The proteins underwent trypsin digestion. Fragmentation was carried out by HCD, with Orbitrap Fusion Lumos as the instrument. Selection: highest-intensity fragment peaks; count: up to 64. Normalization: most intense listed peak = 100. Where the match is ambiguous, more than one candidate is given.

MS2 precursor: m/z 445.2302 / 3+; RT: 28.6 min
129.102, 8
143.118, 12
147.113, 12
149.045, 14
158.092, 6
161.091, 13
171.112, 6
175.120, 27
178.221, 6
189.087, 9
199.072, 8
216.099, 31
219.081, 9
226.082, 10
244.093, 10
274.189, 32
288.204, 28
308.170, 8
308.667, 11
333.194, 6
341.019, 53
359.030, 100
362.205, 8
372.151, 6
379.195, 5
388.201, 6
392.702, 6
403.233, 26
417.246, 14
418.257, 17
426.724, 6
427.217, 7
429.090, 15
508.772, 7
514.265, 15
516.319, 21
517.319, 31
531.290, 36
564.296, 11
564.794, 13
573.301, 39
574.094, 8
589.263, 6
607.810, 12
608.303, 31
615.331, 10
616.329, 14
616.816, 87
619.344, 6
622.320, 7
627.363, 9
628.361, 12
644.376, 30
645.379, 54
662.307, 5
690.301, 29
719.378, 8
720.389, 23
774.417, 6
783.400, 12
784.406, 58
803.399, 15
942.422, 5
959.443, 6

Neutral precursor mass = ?
Applying (m/z − 1.00728) × 3 yields 1332.669 Da.

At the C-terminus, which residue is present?
R, that is, arginine.

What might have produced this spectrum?
  TSERSELQEVR (firm, 99%)

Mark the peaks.
y1	175.120
y2	274.189
y3	403.233
y4	531.290
y5	644.376
y8(2+)	508.772
y9(2+)	573.301
y10(2+)	616.816
b2	189.087
b6	690.301
b7	803.399
y1-NH3	158.092
y4-NH3	514.265
y9-H2O(2+)	564.296
y9-NH3(2+)	564.794
y10-H2O(2+)	607.810
y10-NH3(2+)	608.303
a2	161.091

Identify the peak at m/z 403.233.
mz=403.233; ion=y3; description=the last 3 residues (EVR), charge 1+